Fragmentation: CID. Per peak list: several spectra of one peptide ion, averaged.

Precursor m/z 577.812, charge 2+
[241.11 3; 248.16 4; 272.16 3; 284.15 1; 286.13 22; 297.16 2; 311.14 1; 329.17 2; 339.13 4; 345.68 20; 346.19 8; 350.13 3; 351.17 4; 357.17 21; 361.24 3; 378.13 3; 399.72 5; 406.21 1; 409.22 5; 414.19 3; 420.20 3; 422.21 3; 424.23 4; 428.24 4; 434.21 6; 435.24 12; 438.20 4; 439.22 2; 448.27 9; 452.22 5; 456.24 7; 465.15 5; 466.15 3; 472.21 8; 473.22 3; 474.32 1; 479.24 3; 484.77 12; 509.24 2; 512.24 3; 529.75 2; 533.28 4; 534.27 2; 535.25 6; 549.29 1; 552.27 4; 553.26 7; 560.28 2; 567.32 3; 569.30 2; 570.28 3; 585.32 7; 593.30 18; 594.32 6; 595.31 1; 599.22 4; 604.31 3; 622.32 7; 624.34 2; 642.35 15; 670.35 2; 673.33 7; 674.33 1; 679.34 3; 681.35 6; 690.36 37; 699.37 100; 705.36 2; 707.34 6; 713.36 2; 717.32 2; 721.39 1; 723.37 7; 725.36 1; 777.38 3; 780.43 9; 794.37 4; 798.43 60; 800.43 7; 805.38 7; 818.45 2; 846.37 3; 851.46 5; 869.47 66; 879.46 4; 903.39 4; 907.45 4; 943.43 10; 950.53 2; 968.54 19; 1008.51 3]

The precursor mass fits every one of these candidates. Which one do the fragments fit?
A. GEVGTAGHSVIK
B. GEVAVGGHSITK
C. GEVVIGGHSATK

Answer B: GEVAVGGHSITK. Number of matched b and y ions: 7 for A, 20 for B and 10 for C.

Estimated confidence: firm, 99%
Peaks accounted for:
ion	m/z
y2+	248.16
b3+	286.13
a4+	329.17
internal GGHS	339.13
internal VGGH	351.17
b4+	357.17
y3+	361.24
y8++	399.72
a5+	428.24
y9++	435.24
internal HSIT	439.22
y4+	448.27
b5+	456.24
y10++	484.77
y11++	549.29
b7-H2O+	552.27
y5-H2O+	567.32
b7+	570.28
y5+	585.32
y6-H2O+	624.34
y6+	642.35
a8+	679.34
y7-H2O+	681.35
y7+	699.37
b8+	707.34
y8-H2O+	780.43
b9+	794.37
y8+	798.43
y9-H2O+	851.46
y9+	869.47
a10+	879.46
b10+	907.45
y10-H2O+	950.53
y10+	968.54